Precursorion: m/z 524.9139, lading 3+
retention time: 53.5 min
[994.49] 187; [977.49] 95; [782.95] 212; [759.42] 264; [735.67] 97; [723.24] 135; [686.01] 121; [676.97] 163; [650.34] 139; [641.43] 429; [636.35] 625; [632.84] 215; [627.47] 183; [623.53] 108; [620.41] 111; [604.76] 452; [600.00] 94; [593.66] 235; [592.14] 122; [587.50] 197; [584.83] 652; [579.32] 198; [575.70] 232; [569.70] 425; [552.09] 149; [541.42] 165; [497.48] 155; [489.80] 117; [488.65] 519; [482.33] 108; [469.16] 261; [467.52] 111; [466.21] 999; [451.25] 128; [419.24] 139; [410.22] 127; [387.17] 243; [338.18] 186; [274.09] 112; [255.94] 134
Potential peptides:
1) N[+0.9840]SAISFDNSGIQYR (fairly confident, 95%)
Mods: deamidation on N1 | Chemical formula: C67H101N19O25 | Error: -1.1 ppm | Explained intensity: 60% | Precursor neutral mass: 1571.720 Da | Order taken from the database: N1-S2, S5-D7, Y13-R14
Explained peaks:
| m/z | ion |
|---|---|
| 338.18 | y2 |
| 466.21 | y3 |
| 579.32 | y4 |
| 636.35 | y5 |
| 723.24 | y6 |
| 419.24 | y7²⁺ |
| 593.66 | y10²⁺ |
| 650.34 | y11²⁺ |
| 686.01 | y12²⁺ |
| 274.09 | b3 |
| 387.17 | b4 |
| 469.16 | b9²⁺ |
| 994.49 | b10 |
| 410.22 | y7-H2O²⁺ |
| 541.42 | y9-H2O²⁺ |
| 584.83 | y10-H2O²⁺ |
| 641.43 | y11-H2O²⁺ |
| 676.97 | y12-H2O²⁺ |
| 488.65 | b10-H2O²⁺ |

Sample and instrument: The study's record names Mus musculus and Rattus norvegicus. Sample conditions: material: brain membrane fraction; treatment: affinity purification with anti-GBRA1; method: Orbitrap Elite, CID top10. Proteins were proteolysed with trypsin. MS2 resolution: low (0.5 m/z tolerance).